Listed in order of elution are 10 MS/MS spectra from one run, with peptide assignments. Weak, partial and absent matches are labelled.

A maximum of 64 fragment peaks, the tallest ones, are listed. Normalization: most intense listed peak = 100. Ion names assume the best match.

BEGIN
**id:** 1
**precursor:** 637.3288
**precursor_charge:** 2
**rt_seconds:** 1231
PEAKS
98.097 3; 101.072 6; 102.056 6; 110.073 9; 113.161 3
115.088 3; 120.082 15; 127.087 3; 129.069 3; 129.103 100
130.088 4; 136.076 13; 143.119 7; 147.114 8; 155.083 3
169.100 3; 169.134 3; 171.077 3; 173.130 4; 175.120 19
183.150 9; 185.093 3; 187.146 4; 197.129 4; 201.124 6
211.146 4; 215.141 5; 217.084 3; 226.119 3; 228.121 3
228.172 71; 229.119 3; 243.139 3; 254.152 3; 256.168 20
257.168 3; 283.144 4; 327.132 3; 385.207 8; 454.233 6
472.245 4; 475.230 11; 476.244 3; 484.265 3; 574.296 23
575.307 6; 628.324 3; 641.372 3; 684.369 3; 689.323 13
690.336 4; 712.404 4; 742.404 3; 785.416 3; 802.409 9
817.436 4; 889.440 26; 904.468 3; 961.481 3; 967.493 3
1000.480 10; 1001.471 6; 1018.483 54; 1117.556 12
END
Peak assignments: 101.072: Q immonium | 102.056: E immonium | 129.103: a(1) | 173.130: SL-CO internal | 175.120: y(1) | 201.124: SL internal | 217.084: ES internal | 228.172: a(2) | 229.119: VE internal | 256.168: b(2) | 385.207: b(3) | 454.233: b(4)-H2O | 472.245: b(4) | 475.230: y(4) | 574.296: y(5) | 628.324: p-H2O^2+ | 689.323: y(6) | 802.409: y(7) | 889.440: y(8) | 967.493: b(9)-NH3 | 1000.480: y(9)-H2O | 1001.471: y(9)-NH3 | 1018.483: y(9) | 1117.556: y(10)
Ranked matches:
  [+57.0215]-VVESLDVGQDR: 0.80

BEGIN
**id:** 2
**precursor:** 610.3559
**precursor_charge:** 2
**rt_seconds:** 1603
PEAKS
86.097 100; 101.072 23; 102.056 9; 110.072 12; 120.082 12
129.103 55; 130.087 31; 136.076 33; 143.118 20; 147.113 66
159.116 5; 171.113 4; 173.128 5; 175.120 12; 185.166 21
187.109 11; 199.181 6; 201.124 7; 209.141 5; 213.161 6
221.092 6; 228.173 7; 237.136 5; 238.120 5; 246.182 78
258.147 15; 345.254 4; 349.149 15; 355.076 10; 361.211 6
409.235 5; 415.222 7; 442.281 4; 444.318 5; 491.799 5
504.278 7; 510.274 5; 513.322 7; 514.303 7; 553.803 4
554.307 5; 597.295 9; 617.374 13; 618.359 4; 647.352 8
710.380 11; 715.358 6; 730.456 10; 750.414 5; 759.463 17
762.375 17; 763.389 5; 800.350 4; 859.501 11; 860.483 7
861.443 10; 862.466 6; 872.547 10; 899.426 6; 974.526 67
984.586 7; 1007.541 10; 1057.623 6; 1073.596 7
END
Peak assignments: no ion series assigned
Ranked matches: unassigned

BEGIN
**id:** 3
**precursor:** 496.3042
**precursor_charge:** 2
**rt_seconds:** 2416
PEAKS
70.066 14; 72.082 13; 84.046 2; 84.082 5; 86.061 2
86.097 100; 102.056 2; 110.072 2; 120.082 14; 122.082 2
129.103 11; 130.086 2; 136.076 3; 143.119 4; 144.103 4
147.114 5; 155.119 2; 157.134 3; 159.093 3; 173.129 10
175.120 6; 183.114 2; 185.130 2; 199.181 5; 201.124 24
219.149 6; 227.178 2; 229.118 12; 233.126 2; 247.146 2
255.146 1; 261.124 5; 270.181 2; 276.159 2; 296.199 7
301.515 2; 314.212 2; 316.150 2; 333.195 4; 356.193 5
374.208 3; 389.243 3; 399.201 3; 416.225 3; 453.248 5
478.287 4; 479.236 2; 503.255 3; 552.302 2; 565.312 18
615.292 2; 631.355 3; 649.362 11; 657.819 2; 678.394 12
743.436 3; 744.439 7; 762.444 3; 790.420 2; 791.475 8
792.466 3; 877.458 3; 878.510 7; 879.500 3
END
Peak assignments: 86.097: L/I immonium | 120.082: F immonium | 173.129: a(2) | 175.120: y(1) | 183.114: b(2)-H2O | 199.181: LI-CO internal | 201.124: b(2) | 227.178: LI internal | 296.199: b(3)-H2O | 314.212: b(3) | 565.312: y(4) | 678.394: y(5) | 791.475: y(6) | 878.510: y(7)
Ranked matches:
  LSLISK[+27.9949]FR: 0.90

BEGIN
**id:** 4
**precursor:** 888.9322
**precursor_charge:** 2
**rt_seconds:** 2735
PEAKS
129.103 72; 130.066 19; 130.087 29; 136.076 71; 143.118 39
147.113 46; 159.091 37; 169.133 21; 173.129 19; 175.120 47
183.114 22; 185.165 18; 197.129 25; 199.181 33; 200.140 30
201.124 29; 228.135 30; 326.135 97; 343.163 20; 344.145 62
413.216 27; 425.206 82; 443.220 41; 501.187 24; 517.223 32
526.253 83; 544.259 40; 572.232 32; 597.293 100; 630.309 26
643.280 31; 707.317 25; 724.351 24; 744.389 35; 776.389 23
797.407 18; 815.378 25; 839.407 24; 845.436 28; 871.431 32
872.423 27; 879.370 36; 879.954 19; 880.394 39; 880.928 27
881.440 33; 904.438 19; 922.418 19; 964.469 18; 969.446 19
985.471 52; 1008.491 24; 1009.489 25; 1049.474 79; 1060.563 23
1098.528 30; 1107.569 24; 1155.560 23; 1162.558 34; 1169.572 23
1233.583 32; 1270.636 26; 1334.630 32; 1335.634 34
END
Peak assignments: 129.103: y(1)-H2O | 130.087: y(1)-NH3 | 147.113: y(1) | 228.135: GIG internal | 326.135: b(3)-H2O | 343.163: GIGD internal | 344.145: b(3) | 413.216: y(3) | 425.206: b(4)-H2O | 443.220: b(4) | 526.253: b(5)-H2O | 544.259: b(5) | 597.293: b(6)-H2O | 707.317: y(5) | 879.370: y(7) | 985.471: y(9)-CH4SO | 1049.474: y(9) | 1162.558: y(10) | 1233.583: y(11) | 1270.636: y(12)-CH4SO | 1334.630: y(12) | 1335.634: y(12) iso1
Ranked matches:
  [+27.9949]-DVTVTAIGIGDM[+15.9949]FHEK: 0.90

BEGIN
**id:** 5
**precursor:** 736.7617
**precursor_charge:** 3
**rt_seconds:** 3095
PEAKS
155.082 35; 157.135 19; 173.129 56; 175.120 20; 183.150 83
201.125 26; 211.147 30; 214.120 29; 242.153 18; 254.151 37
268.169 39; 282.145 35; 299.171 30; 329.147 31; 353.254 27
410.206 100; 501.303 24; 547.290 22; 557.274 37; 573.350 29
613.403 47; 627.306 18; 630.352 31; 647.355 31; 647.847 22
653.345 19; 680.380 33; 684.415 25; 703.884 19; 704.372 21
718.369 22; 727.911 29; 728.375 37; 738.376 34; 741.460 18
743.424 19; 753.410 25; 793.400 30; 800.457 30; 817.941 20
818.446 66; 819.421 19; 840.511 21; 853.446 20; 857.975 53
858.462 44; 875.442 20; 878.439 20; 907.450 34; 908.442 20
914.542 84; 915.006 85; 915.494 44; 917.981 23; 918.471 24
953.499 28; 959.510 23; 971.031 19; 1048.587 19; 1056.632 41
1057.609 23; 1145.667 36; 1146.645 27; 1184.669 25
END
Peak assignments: 268.169: b(3) | 613.403: y(5) | 743.424: y(13)^2+ | 793.400: b(8)-NH3 | 800.457: y(14)^2+ | 857.975: y(15)^2+ | 971.031: y(17)^2+ | 1056.632: y(9) | 1184.669: y(10)
Ranked matches:
  IGPILDNSTLQSEVKPILE[+14.0157]K: 0.25
  IGPILDNSTLQSEVKPILEK[+14.0157]: 0.05
Positional isomers that this scan does not fully resolve.

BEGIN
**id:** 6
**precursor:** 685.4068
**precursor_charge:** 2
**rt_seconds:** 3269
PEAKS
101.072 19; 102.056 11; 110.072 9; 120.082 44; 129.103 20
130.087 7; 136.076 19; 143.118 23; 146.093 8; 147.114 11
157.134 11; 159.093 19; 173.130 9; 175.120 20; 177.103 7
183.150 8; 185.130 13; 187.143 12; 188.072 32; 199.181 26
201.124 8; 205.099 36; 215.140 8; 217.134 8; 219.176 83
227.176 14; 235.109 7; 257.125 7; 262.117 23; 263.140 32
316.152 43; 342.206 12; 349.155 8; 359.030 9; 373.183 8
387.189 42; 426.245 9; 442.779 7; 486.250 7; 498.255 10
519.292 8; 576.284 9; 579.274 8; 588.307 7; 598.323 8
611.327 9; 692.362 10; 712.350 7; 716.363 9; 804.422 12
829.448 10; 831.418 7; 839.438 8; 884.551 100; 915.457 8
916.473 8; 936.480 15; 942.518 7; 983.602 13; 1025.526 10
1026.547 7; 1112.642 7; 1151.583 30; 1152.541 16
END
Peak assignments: 129.103: y(1)-H2O | 130.087: y(1)-NH3 | 147.114: y(1) | 316.152: b(3) | 387.189: b(4) | 442.779: y(8)^2+ | 884.551: y(8)
Ranked matches:
  SDLAVPSE[+14.0157]LALLK: 0.35

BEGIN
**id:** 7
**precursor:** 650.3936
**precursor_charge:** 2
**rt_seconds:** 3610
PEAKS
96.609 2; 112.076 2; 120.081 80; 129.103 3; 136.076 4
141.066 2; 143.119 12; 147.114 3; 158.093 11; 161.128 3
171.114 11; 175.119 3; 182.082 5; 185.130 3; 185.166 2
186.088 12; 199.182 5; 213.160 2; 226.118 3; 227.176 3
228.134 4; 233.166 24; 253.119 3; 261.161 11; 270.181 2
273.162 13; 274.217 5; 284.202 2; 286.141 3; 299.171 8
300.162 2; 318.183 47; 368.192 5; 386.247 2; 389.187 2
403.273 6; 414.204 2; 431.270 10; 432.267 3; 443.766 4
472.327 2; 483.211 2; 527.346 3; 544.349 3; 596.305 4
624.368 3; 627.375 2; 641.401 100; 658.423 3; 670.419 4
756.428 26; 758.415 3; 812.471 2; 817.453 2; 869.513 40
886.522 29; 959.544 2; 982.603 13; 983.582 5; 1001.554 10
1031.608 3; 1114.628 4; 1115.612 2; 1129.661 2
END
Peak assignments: no ion series assigned
Ranked matches: no peptide assigned

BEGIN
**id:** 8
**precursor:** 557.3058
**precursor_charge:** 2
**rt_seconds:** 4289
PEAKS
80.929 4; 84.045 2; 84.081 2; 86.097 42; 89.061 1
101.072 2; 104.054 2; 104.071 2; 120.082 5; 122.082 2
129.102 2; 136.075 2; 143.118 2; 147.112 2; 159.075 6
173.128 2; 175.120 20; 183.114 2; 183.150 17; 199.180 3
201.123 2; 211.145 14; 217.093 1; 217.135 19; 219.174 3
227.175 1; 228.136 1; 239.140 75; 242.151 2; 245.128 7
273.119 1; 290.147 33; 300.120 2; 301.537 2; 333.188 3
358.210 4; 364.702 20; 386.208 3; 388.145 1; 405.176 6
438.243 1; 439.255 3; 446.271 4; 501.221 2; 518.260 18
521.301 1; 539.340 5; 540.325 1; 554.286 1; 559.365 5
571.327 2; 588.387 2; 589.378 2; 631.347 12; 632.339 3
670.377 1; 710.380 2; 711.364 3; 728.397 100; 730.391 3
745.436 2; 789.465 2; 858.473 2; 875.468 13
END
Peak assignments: 86.097: L/I immonium | 120.082: F immonium | 175.120: y(1) | 199.180: II-CO internal | 211.145: a(2) | 217.135: PF-CO internal | 227.175: II internal | 239.140: b(2) | 245.128: PF internal | 273.119: y(2)-NH3 | 290.147: y(2) | 358.210: a(3) | 364.702: y(6)^2+ | 386.208: b(3) | 388.145: y(3)-NH3 | 405.176: y(3) | 439.255: PIID internal | 518.260: y(4) | 554.286: PIIDD internal | 631.347: y(5) | 710.380: y(6)-H2O | 711.364: y(6)-NH3 | 728.397: y(6) | 875.468: y(7)
Ranked matches:
  [+27.9949]-LPFPIIDDR: 0.85

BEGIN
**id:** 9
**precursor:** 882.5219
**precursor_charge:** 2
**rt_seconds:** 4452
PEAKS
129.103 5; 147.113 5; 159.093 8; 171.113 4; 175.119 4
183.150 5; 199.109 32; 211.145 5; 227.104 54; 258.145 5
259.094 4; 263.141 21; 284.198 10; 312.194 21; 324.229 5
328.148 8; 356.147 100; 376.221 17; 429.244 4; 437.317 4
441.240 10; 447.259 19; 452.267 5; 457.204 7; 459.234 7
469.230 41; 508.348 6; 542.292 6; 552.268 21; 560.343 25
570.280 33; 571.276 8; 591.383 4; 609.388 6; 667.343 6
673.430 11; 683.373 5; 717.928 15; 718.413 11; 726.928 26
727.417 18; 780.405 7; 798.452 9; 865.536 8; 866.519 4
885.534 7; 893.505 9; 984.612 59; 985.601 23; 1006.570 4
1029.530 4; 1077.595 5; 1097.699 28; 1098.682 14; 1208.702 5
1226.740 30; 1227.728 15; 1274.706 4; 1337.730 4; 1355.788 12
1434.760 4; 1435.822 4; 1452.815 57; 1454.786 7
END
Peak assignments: 129.103: y(1)-H2O | 147.113: y(1) | 171.113: a(2) | 183.150: LP-CO internal | 199.109: b(2) | 211.145: LP internal | 227.104: PE internal | 258.145: y(2)-NH3 | 259.094: EE internal | 284.198: a(3) | 312.194: b(3) | 324.229: LLP internal | 356.147: PEE internal | 376.221: y(3) | 429.244: y(4)-H2O | 437.317: PLIL internal | 441.240: ELTP internal | 447.259: y(4) | 469.230: LPEE internal | 560.343: y(5) | 570.280: PEELT internal | 673.430: y(6) | 718.413: y(13)-NH3^2+ | 726.928: y(13)^2+ | 984.612: y(9) | 1097.699: y(10) | 1226.740: y(11) | 1355.788: y(12) | 1435.822: y(13)-NH3
Ranked matches:
  [+27.9949]-GLLPEELTPLILATQK: 0.80

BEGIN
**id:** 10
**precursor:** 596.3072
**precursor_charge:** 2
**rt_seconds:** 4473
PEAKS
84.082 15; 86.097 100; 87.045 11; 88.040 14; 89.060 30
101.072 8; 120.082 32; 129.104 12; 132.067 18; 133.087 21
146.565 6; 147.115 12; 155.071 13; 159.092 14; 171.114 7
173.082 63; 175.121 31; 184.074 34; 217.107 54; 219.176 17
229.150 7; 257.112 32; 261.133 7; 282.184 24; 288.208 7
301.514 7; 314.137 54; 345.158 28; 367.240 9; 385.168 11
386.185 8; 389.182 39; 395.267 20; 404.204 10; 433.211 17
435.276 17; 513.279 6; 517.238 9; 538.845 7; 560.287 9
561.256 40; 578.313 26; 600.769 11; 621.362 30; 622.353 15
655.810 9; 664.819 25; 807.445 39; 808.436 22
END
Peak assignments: 86.097: L/I immonium | 88.040: D immonium | 120.082: F immonium | 159.092: W immonium | 175.121: y(1) | 257.112: b(2) | 288.208: y(2) | 314.137: b(3) | 385.168: b(4) | 435.276: y(3) | 517.238: y(8)-NH3^2+ | 621.362: y(4) | 807.445: y(5)
Ranked matches:
  [+27.9949]-LDGAWWFLR: 0.90

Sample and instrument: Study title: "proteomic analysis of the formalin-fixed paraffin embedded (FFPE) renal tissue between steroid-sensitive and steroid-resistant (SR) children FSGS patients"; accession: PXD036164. The sample was prepared from Homo sapiens. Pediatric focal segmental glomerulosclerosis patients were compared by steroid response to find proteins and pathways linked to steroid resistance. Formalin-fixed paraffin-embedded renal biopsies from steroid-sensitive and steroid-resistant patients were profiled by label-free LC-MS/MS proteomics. Experimental condition: material: kidney biopsy, formalin-fixed paraffin-embedded; clinical group: focal segmental glomerulosclerosis (children). Enzymatic digestion was performed using trypsin. Mass spectrometer: Q Exactive HF. Fragmentation method: HCD.